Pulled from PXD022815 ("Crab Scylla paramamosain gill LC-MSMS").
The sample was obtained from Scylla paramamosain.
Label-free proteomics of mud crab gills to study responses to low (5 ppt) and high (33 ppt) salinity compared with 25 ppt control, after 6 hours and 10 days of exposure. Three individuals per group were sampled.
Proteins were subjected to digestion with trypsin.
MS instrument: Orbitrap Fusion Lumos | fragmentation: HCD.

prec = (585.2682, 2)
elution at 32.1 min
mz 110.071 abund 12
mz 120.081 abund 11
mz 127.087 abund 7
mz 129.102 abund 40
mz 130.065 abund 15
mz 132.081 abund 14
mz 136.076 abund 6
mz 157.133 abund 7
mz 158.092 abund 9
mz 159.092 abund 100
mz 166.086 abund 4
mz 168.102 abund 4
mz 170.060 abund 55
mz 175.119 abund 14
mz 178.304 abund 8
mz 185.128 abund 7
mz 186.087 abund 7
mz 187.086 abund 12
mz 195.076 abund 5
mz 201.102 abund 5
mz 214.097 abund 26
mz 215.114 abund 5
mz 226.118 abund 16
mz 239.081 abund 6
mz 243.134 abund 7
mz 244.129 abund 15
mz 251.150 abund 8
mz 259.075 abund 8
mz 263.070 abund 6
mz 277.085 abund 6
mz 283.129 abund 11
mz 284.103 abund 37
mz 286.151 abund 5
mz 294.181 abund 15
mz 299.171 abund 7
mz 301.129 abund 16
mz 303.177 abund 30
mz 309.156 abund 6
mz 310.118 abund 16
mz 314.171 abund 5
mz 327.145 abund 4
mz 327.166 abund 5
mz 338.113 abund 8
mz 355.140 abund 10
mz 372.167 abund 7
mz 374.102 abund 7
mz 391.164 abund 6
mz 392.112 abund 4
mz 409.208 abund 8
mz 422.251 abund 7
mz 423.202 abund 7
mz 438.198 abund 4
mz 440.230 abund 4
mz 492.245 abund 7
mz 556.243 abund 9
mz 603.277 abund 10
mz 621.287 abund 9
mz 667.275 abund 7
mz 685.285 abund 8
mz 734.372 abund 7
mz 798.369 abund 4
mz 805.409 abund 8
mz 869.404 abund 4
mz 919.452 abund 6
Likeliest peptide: WNAIEM[Oxidation]DKF - 99%
Modified residues: oxidation on M6; Elemental formula: C53H76N12O16S; Theoretical neutral mass: 1168.5223 Da; Backbone bonds with an ion: 7 of 8
Ions assigned:
159.092  imm. W
284.103  b2-NH3
301.129  b2
294.181  y2
120.081  imm. F
355.140  b3-NH3
621.287  y5-CH4SO
556.243  y4
685.285  y5
409.208  y3
805.409  y7-CH4SO
374.102  internal-EM[Oxidation]D-H2O
492.245  y4-CH4SO
299.171  internal-NAI
667.275  y5-H2O
372.167  b3
734.372  y6-CH4SO
391.164  internal-M[Oxidation]DK
919.452  y8-CH4SO
314.171  internal-AIE
869.404  y7
166.086  y1
392.112  internal-EM[Oxidation]D
798.369  y6